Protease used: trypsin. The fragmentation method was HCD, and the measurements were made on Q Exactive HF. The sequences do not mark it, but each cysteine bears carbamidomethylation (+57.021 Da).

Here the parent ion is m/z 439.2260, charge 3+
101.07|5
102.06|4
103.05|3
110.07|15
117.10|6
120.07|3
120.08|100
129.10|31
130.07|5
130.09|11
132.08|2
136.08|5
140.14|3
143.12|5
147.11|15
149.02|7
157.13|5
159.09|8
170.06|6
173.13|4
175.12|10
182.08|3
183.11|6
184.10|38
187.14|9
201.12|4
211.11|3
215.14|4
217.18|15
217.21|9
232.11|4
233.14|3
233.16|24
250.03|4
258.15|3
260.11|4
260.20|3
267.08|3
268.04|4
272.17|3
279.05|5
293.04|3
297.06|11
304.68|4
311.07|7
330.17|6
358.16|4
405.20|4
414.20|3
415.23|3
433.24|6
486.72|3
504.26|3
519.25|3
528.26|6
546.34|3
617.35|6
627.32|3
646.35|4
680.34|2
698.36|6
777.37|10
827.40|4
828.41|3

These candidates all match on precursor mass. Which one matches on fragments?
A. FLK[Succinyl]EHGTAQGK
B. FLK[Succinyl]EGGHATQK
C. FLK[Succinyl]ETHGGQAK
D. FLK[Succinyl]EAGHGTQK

D - FLK[Succinyl]EAGHGTQK.

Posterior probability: 99%
Ion assignments:
* 101.07 = Q immonium
* 102.06 = E immonium
* 110.07 = H immonium
* 120.08 = F immonium
* 129.10 = y(1)-H2O
* 130.09 = y(1)-NH3
* 147.11 = y(1)
* 233.16 = a(2)
* 258.15 = y(2)-NH3
* 330.17 = internal K[Succinyl]E-CO
* 358.16 = internal K[Succinyl]E
* 405.20 = y(8)-H2O++
* 414.20 = y(8)++
* 415.23 = y(4)-H2O
* 433.24 = y(4)
* 519.25 = y(9)-H2O++
* 528.26 = y(9)++
* 627.32 = y(6)
* 680.34 = y(7)-H2O
* 698.36 = y(7)
* 827.40 = y(8)